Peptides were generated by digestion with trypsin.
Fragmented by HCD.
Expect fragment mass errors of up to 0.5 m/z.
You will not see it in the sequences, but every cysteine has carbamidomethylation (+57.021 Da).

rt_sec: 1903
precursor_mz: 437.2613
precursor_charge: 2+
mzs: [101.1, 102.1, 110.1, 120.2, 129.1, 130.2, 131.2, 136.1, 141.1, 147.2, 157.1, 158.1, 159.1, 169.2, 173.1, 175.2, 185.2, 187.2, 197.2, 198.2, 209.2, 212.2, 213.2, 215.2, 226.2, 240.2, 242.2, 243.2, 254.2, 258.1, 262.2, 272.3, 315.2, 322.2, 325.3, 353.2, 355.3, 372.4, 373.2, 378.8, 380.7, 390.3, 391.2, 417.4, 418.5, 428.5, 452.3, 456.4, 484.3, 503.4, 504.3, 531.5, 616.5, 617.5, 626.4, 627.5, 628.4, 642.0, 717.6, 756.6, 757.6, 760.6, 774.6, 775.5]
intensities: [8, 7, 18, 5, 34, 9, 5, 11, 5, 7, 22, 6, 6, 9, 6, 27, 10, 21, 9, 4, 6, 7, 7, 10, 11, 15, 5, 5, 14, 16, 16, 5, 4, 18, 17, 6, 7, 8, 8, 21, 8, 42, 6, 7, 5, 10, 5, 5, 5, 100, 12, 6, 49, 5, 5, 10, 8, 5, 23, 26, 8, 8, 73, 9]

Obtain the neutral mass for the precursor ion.
Using (m/z − 1.00728) × 2, the mass is 872.508 Da.

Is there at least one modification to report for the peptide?
The answer is no.

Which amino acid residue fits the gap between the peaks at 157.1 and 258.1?
With a residue mass of 101.0, threonine (T) matches the gap of 101.0.

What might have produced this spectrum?
VGTLIQSR
Assignment confidence: very high, 99%

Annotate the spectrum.
175.2 [y1] | 262.2 [y2] | 390.3 [y3] | 503.4 [y4] | 616.5 [y5] | 717.6 [y6] | 774.6 [y7] | 157.1 [b2] | 258.1 [b3] | 484.3 [b5] | 756.6 [y7-H2O] | 240.2 [b3-H2O] | 353.2 [b4-H2O] | 129.1 [a2] | 456.4 [a5] | 428.5 [p-H2O++] | 391.2 [y3 iso1] | 504.3 [y4 iso1] | 617.5 [y5 iso1] | 775.5 [y7 iso1]

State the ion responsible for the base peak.
m/z 503.4: y4, the last 4 residues (IQSR), charge 1+.

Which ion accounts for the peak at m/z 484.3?
The annotation at m/z 484.3 is b5, which stands for the first 5 residues (VGTLI), charge 1+.